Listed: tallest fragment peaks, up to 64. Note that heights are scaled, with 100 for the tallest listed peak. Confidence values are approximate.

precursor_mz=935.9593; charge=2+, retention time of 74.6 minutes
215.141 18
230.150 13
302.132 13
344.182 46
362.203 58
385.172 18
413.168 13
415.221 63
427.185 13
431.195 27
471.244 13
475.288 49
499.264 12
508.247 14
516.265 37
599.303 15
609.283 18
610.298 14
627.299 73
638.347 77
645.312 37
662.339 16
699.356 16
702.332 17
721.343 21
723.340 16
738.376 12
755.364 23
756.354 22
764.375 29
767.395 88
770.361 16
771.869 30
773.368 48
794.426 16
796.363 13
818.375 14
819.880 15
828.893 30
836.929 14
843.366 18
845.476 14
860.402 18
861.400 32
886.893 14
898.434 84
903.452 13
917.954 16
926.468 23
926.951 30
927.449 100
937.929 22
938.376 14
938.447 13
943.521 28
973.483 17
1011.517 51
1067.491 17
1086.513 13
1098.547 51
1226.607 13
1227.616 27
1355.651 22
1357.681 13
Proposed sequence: TIEATEQSLMEYINTK (near certain)
Chemical formula: C80H131N19O30S
Precursor error: +0.6 ppm
Explained intensity: 64%
Backbone bonds with an ion: 12 of 15
Order not shown by the fragments: T1-I2, N14-K16
Peak identities: 215.141 = b(2), 230.150 = y(2)-18, 302.132 = int(EAT), 344.182 = b(3), 362.203 = y(3), 415.221 = b(4), 475.288 = y(4), 516.265 = b(5), 627.299 = b(6)-18, 638.347 = y(5), 645.312 = b(6), 755.364 = b(7)-18, 764.375 = y(13)^2+, 767.395 = y(6), 773.368 = b(7), 819.880 = y(14)-18^2+, 828.893 = y(14)^2+, 843.366 = b(8)-17, 860.402 = b(8), 898.434 = y(7), 926.951 = precursor-18^2+, 927.449 = precursor-17^2+, 973.483 = b(9), 1011.517 = y(8), 1086.513 = b(10)-18, 1098.547 = y(9), 1226.607 = y(10), 1355.651 = y(11)

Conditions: Organism of origin: Adineta vaga. Proteins were subjected to digestion with trypsin. The peptides were measured on timsTOF Pro.